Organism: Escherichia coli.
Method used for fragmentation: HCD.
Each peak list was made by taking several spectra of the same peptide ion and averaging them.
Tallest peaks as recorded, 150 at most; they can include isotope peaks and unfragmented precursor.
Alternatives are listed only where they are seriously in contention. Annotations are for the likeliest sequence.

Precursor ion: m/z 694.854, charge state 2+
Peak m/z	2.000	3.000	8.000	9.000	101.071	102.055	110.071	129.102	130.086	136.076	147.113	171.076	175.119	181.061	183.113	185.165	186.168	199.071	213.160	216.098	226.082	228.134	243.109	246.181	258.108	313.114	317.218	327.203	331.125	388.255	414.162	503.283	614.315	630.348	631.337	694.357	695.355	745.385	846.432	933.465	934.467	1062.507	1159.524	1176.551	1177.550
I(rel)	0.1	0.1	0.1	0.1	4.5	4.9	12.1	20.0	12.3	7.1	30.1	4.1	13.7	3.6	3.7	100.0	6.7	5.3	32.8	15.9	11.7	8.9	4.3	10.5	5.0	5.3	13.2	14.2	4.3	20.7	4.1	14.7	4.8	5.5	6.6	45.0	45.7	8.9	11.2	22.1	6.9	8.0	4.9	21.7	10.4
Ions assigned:
101.07 → Q immonium
102.06 → E immonium
129.10 → y1-H2O
130.09 → y1-NH3
147.11 → y1
185.17 → a2
186.17 → a2 iso1
213.16 → b2
216.10 → internal TN
228.13 → internal IN
243.11 → internal NQ
246.18 → y2
258.11 → internal N(deam)AA
313.11 → internal NES-H2O
317.22 → y3
327.20 → b3
331.13 → internal NES
388.26 → y4
503.28 → y5
614.32 → y6-NH3
631.34 → y6
745.39 → y7
846.43 → y8
933.47 → y9
934.47 → y9 iso1
1062.51 → y10
1159.52 → y11-NH3
1176.55 → y11
1177.55 → y11 iso1
Ranked matches: {"VINESTNQN(deam)AAVK": "firm"}
Elemental formula: C57H97N17O23; Matched intensity: 73%; Backbone bonds with an ion: 11 of 12; Stretches of unproven order: V1-I2